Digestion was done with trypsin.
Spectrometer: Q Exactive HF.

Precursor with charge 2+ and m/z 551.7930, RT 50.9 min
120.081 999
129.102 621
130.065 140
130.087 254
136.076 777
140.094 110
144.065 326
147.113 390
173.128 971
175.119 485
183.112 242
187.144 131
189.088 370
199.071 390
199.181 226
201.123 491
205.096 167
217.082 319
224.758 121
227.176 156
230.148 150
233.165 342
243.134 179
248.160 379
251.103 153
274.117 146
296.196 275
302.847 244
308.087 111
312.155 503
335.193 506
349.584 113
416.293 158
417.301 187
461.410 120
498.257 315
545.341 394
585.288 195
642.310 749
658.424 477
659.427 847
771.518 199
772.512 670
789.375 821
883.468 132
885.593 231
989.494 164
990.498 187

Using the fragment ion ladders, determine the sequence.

Taking the precursor at m/z 551.7930 with its charge of 2+, we get a neutral mass of 1101.571 Da.

y ladder from the C-terminus, baseline water + proton = 19.018:
y1 147.113: +128.095 = K
y2 248.160: +101.047 = T
y3 335.193: +87.033 = S
y4 498.257: +163.064 = Y
y5 585.288: +87.031 = S
y6 642.310: +57.022 = G
y7 789.375: +147.065 = F
y9 989.494: +200.119 = a gap, perhaps L/I + S, or T + V
From the last y ion up to MH+: 113.08 = L/I

Sequence with mass gaps: L[gap 200.119]FGSYSTK. L stands for leucine or isoleucine, which have the same mass.

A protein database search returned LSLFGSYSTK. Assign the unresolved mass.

The gap of 200.119 is SL, calculated 200.116.
The whole peptide comes to 1101.571 Da, against 1101.571 measured.

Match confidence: secure
Annotation:
- F immonium, 120.081
- y1-18, 129.102
- y1-17, 130.087
- Y immonium, 136.076
- y1, 147.113
- a2, 173.128
- b2-18, 183.112
- internal-ST, 189.088
- b2, 201.123
- internal-FG, 205.096
- y2-18, 230.148
- y2, 248.160
- internal-SY, 251.103
- b3-18, 296.196
- y3, 335.193
- y4, 498.257
- y5, 585.288
- y6, 642.310
- y7, 789.375
- y9, 989.494
- y9 iso1, 990.498